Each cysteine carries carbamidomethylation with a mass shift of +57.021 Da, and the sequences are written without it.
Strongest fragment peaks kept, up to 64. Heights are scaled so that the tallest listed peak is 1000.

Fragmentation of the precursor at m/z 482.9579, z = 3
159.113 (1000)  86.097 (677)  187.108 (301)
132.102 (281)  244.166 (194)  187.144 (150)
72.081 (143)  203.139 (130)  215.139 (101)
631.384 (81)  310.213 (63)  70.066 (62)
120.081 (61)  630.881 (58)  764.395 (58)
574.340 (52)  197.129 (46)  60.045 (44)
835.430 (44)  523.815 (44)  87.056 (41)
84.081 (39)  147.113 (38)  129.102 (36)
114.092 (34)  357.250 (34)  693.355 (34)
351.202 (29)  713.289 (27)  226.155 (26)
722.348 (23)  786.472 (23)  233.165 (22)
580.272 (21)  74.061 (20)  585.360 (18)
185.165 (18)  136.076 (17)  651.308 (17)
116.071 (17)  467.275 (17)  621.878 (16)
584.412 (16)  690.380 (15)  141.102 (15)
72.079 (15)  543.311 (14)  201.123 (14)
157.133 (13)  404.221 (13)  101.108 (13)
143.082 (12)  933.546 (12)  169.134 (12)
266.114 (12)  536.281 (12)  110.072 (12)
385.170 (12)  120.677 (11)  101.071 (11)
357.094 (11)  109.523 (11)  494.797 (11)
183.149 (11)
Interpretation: SVLTLFSDKVLPK (confidence 99%)
PTMs: none; Elemental formula: C68H115N15O19; Error: +1.7 ppm; Matched intensity: 76%; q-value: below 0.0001; Measured neutral mass: 1445.852 Da; Residues whose order the peaks leave open: S1-V2, S7-D8, K9-V10
Peak labels: 159.113 [a2], 86.097 [imm. L/I], 187.108 [b2], 244.166 [y2], 187.144 [LT-CO internal], 72.081 [imm. V], 215.139 [LT internal], 631.384 [y11^2+ M+1], 310.213 [VLP internal], 70.066 [imm. P], 120.081 [imm. F], 630.881 [y11^2+], 574.340 [y10^2+], 197.129 [LT-H2O internal], 60.045 [a1], 523.815 [y9^2+], 84.081 [imm. K-NH3], 147.113 [y1], 129.102 [y1-H2O], 357.250 [y3], 226.155 [y2-H2O], 786.472 [y7], 74.061 [y1^2+], 467.275 [y8^2+], 621.878 [y11-H2O^2+], 584.412 [y5], 101.108 [imm. K], 933.546 [y8]

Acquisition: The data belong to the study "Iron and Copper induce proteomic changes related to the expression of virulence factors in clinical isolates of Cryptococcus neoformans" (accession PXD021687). Source organism: Cryptococcus neoformans VNI. Recorded for this sample: strain: clinical isolate 2807 (VNI); material: cytoplasmic protein extract of yeast cells; medium: minimal medium. Peptides were generated by digestion with trypsin. Source instrument: Q Exactive HF.